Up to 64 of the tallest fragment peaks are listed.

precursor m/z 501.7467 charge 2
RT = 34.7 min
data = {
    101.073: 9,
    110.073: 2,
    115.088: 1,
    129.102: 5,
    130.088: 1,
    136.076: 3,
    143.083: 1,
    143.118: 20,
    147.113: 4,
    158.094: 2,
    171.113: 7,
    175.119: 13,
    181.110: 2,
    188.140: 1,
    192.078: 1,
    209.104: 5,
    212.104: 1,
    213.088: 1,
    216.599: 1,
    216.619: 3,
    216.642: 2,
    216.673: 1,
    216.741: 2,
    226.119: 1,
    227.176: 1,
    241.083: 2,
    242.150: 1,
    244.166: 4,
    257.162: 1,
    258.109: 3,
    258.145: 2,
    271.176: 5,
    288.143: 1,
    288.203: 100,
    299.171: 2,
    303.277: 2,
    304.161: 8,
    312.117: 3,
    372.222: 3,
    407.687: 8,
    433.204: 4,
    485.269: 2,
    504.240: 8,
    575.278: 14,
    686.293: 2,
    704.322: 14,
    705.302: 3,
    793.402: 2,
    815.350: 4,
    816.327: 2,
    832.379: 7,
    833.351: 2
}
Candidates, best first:
1) GLQEAAEER (0.99)
Modifications: none
Elemental formula: C40H67N13O17
Theoretical neutral mass: 1001.4778 Da
Mass error: +1.1 ppm
Intensity explained: 39%
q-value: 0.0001
Protein match: Neurosecretory protein VGF (VGF, O15240)
Observed mass: 1001.479 Da
Stretches of unproven order: G1-L2
Peaks accounted for:
a2	143.118
y6	704.322
y5	575.278
y1	175.119
y7-H2O++	407.687
y4	504.240
y2	304.161
y7	832.379
b2	171.113
a3	271.176
y7-NH3	815.350
y3	433.204
b3	299.171
y1-NH3	158.094
y5++	288.143

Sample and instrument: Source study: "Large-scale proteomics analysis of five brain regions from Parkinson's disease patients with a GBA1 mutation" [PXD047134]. The sample derives from Homo sapiens. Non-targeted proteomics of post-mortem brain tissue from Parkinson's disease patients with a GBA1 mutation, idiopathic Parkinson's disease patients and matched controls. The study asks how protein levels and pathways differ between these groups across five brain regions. Tissue lysed in 5% SDS, S-Trap digestion with trypsin, nanoUPLC C18 (T3 HSS) 150 min gradient, Q Exactive HFX, data-dependent acquisition Top20. The sample: material: brain tissue; clinical group: idiopathic Parkinson's disease. Proteolysis was carried out with trypsin. Fragmentation mode: HCD.